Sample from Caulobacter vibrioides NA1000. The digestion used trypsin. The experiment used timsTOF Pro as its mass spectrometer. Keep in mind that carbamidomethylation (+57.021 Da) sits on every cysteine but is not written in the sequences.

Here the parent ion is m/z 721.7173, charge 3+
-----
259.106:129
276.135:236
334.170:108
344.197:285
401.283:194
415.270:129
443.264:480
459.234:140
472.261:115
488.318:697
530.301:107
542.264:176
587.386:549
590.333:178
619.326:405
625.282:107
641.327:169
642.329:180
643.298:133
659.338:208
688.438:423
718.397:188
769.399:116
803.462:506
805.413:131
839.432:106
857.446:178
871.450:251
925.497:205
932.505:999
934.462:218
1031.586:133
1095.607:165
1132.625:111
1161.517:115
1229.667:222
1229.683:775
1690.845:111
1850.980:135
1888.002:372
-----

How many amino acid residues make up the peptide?
19 residues in total.

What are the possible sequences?
FQPVFVSEPTVEDTVSILR 0.99

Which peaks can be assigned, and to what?
b2-NH3 (259.106); b2 (276.135); internal PVF (344.197); y3 (401.283); internal PVFV (443.264); b4 (472.261); y4 (488.318); internal PVFVS (530.301); y5 (587.386); b5 (619.326); internal PTVEDT (643.298); internal PVFVSE (659.338); y6 (688.438); b6 (718.397); y7 (803.462); b7 (805.413); y8 (932.505); b8 (934.462); y9 (1031.586); y10 (1132.625); y11 (1229.667); y17 (1888.002)